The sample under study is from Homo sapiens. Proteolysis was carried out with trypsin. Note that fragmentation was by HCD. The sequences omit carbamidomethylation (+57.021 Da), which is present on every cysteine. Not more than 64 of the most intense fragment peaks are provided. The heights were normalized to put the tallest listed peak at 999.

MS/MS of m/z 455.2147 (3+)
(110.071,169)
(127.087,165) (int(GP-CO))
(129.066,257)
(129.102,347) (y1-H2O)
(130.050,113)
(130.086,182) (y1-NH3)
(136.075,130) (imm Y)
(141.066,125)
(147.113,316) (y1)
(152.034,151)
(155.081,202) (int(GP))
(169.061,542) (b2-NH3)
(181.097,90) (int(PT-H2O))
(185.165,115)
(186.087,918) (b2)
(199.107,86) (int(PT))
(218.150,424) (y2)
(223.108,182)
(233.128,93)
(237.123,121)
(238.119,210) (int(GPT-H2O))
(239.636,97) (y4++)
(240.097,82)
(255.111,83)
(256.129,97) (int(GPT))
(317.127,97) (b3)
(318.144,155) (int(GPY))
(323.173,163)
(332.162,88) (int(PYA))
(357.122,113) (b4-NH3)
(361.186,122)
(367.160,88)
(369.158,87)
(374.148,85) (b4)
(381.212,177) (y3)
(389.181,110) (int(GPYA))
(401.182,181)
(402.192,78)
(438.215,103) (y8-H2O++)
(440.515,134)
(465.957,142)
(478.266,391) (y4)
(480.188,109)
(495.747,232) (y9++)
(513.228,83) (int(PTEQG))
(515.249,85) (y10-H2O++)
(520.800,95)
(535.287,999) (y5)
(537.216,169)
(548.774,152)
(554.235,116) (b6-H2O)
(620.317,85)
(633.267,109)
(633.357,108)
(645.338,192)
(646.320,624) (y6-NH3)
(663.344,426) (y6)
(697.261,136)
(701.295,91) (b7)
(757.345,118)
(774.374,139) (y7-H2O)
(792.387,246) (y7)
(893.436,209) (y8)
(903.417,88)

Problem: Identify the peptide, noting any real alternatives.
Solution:
1. GQMGPTEQGPYAK | 99%